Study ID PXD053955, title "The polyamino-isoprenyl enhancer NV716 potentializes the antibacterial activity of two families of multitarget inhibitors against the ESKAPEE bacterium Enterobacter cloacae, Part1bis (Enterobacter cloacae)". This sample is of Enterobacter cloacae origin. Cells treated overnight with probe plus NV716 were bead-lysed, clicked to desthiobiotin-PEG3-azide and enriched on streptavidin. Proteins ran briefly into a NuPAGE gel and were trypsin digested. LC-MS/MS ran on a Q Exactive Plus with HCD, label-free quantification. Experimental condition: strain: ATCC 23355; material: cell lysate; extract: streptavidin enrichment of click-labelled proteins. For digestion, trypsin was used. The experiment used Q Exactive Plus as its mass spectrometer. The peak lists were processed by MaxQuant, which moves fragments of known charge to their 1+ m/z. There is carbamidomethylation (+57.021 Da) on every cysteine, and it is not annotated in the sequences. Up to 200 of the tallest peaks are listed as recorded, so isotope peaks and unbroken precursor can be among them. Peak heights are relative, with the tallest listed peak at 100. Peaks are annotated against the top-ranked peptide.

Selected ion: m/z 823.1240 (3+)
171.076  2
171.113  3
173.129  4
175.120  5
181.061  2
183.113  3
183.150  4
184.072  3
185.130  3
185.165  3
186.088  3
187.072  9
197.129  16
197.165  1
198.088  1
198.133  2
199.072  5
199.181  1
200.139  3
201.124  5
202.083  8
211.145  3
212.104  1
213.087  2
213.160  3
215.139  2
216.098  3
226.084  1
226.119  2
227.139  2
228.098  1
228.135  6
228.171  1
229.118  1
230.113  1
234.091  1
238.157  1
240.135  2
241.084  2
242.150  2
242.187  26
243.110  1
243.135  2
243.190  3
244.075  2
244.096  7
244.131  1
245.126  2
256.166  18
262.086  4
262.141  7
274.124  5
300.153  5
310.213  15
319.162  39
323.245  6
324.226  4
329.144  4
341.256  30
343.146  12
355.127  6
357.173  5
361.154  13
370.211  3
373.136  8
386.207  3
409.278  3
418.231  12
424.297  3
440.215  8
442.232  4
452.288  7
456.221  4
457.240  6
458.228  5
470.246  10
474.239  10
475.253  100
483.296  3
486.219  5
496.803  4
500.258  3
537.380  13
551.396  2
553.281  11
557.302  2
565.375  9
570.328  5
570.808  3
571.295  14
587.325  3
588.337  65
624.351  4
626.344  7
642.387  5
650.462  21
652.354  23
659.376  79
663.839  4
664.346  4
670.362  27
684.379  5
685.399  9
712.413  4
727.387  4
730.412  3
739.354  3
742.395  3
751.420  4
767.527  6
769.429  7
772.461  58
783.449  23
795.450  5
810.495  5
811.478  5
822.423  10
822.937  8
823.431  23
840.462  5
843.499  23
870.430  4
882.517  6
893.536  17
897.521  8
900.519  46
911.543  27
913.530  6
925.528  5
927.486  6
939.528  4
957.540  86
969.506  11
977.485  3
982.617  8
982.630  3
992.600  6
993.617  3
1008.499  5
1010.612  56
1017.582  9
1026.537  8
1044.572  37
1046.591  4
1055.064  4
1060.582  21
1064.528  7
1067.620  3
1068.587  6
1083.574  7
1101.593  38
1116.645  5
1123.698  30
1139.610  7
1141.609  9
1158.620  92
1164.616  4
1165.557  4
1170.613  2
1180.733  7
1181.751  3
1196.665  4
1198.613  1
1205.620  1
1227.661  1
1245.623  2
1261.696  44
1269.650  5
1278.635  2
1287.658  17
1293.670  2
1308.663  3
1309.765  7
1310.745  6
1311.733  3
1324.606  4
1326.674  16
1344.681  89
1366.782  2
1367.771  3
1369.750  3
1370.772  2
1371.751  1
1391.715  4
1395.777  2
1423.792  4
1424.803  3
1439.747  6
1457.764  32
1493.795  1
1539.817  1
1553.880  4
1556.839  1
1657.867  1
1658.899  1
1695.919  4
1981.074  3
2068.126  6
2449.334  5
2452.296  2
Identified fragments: 171.113 is int(IG) | 173.129 is int(TV-CO) | 183.113 is int(TV-H2O) | 184.072 is int(GGS-H2O) | 185.130 is int(AL) | 185.165 is int(VI-CO) | 186.088 is int(GGA) | 187.072 is int(GE) | 197.129 is int(VP) | 198.133 is int(VP) isotope | 201.124 is int(TV) | 202.083 is int(GGS) | 211.145 is b4-NH3^2 | 213.160 is int(VI) | 226.084 is int(GEG-H2O) | 228.171 is int(KV) | 234.091 is int(CT-CO) | 242.150 is int(GAL) | 242.187 is b2 | 243.190 is b2 isotope | 244.075 is int(CT-H2O) | 244.096 is int(GEG) | 244.131 is y2-H2O | 256.166 is int(ALA) | 262.086 is int(CT) | 262.141 is y2 | 274.124 is int(IC) | 310.213 is int(PVI) | 319.162 is y3 | 323.245 is b3-H2O | 324.226 is b3-NH3 | 329.144 is int(GVGD) | 341.256 is b3 | 343.146 is int(CTV-H2O) | 361.154 is int(CTV) | 418.231 is y4 | 457.240 is y5-H2O | 458.228 is y5-NH3 | 470.246 is int(PVIC) | 474.239 is int(VICT) | 475.253 is y5 | 496.803 is b9-H2O^2 | 537.380 is b5 | 570.328 is y6-H2O | 570.808 is y14-H2O^2 | 571.295 is y14-NH3^2 | 588.337 is y6 | 650.462 is b6 | 659.376 is y7 | 663.839 is y16-H2O^2 | 664.346 is y16-H2O^2 isotope | 670.362 is int(PVICTV) | 772.461 is y8 | 810.495 is b7 | 843.499 is y9 | 893.536 is b8-H2O | 900.519 is y10 | 911.543 is b8 | 939.528 is y11-H2O | 957.540 is y11 | 982.617 is a9 | 992.600 is b9-H2O | 1010.612 is b9 | 1044.572 is y12 | 1055.064 is y23-H2O^2 | 1083.574 is y13-H2O | 1101.593 is y13 | 1123.698 is b10 | 1158.620 is y14 | 1269.650 is y15-H2O | 1287.658 is y15 | 1309.765 is b12 | 1326.674 is y16-H2O | 1344.681 is y16 | 1366.782 is b13 | 1423.792 is b14 | 1424.803 is b14 isotope | 1439.747 is y17-H2O | 1457.764 is y17 | 1539.817 is y18-NH3 | 1556.839 is y18 | 1695.919 is b18
Proposed peptide: LKVPVICTVIGEGGSGGALAIGVGDK
Assignment confidence: very high
Could also be: none close
Theoretical neutral mass: 2466.3516 Da; Mass error: -0.6 ppm; Intensity explained: 70%; Bonds covered: 22 of 25; Taxon: Enterobacter cloacae; Neutral mass: 2466.350 Da; Order taken from the database: L1-K2, P4-V5, D25-K26